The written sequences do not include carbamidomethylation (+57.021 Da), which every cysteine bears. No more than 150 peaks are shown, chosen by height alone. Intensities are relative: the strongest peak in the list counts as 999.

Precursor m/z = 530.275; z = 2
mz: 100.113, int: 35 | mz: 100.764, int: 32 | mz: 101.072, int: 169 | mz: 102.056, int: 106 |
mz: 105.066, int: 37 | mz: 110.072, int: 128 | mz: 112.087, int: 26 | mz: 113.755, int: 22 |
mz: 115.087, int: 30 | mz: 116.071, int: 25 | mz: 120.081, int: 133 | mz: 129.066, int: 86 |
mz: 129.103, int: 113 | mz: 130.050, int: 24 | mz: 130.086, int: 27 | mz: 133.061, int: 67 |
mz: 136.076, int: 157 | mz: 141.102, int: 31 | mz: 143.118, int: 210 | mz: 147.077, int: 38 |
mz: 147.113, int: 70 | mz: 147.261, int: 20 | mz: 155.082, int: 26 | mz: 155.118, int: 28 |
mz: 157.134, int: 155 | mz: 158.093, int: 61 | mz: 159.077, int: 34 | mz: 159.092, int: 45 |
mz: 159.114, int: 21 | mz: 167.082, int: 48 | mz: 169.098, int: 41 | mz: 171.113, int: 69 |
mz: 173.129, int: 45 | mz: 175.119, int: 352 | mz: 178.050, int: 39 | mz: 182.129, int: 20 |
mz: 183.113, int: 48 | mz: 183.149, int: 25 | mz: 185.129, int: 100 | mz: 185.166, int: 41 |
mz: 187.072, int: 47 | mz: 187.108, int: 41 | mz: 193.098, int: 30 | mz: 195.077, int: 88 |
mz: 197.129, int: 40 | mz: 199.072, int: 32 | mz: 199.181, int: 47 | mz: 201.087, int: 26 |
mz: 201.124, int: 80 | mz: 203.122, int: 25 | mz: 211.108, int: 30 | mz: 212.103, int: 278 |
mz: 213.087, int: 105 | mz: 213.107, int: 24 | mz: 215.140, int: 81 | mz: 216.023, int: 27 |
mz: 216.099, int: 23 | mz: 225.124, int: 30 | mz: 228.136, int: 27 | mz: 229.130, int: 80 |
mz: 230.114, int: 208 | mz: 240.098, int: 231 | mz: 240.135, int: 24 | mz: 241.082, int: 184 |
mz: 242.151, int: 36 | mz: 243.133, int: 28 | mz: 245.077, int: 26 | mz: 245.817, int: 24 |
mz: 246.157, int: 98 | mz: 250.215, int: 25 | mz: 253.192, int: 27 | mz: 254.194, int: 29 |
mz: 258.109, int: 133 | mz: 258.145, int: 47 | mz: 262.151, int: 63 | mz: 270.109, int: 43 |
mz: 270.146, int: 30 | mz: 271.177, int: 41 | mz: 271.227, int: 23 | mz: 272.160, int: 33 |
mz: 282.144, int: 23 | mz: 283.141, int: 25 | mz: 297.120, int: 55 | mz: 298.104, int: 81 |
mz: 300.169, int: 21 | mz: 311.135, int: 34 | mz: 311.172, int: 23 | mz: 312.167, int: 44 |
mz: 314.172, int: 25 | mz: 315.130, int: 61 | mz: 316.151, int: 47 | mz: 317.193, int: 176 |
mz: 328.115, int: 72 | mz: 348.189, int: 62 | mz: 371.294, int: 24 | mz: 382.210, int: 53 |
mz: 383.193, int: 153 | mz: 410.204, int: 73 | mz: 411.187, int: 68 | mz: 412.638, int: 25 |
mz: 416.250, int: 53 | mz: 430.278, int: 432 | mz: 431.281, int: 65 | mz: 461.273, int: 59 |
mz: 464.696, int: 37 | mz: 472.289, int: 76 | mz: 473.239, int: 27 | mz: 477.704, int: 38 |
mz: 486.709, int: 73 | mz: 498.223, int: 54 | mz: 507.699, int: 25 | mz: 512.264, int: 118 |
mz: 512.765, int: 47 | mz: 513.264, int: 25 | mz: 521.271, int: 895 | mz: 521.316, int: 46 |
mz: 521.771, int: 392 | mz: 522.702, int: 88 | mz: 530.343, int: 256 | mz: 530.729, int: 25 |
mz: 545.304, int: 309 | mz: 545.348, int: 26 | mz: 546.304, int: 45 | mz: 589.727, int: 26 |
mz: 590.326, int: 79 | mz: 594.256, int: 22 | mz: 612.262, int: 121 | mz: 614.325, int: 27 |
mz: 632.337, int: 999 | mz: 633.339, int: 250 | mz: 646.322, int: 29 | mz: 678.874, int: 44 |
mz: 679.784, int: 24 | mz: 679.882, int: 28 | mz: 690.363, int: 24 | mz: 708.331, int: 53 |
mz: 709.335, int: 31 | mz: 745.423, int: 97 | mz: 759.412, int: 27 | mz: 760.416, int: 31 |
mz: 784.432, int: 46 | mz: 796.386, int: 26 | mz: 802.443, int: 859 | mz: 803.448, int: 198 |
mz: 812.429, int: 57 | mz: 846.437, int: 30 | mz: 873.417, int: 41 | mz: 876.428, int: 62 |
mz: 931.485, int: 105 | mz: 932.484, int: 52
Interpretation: QEGLSDLAAR
Reliability: high, 99%
Explained intensity: 62%; Bonds covered: 9 of 9; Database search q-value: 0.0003; Precursor neutral mass: 1058.535 Da; Stretches of unproven order: none
Ions assigned:
* 175.119 = y1+
* 246.157 = y2+
* 317.193 = y3+
* 430.278 = y4+
* 545.304 = y5+
* 632.337 = y6+
* 745.423 = y7+
* 802.443 = y8+
* 931.485 = y9+
* 258.109 = b2+
* 315.130 = b3+
* 158.093 = y1-NH3+
* 229.130 = y2-NH3+
* 300.169 = y3-NH3+
* 614.325 = y6-H2O+
* 784.432 = y8-H2O+
* 240.098 = b2-H2O+
* 241.082 = b2-NH3+
* 297.120 = b3-H2O+
* 298.104 = b3-NH3+
* 410.204 = b4-H2O+
* 411.187 = b4-NH3+
* 498.223 = b5-NH3+
* 612.262 = b6-H2O+
* 796.386 = b8-H2O+
* 101.072 = a1+
* 230.114 = a2+
* 521.271 = prec-H2O++
* 143.118 = internal GL-CO
* 157.134 = internal LA-CO
* 159.077 = internal EG-CO
* 171.113 = internal GL
* 173.129 = internal LS-CO
* 183.113 = internal LS-H2O
* 185.129 = internal LA
* 187.072 = internal EG
* 201.124 = internal LS
* 240.135 = internal GLS-H2O
* 258.145 = internal GLS
* 316.151 = internal LSD
* 102.056 = imm. E
* 112.087 = imm. R-NH3
* 431.281 = y4+ isotope
* 521.771 = prec-H2O++ isotope
* 546.304 = y5+ isotope
* 633.339 = y6+ isotope
* 803.448 = y8+ isotope
* 932.484 = y9+ isotope

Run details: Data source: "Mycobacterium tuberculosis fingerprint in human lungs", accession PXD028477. The study's record names Homo sapiens and Mycobacterium tuberculosis H37Rv. Cleaved with trypsin. Spectra were acquired on Q Exactive HF-X.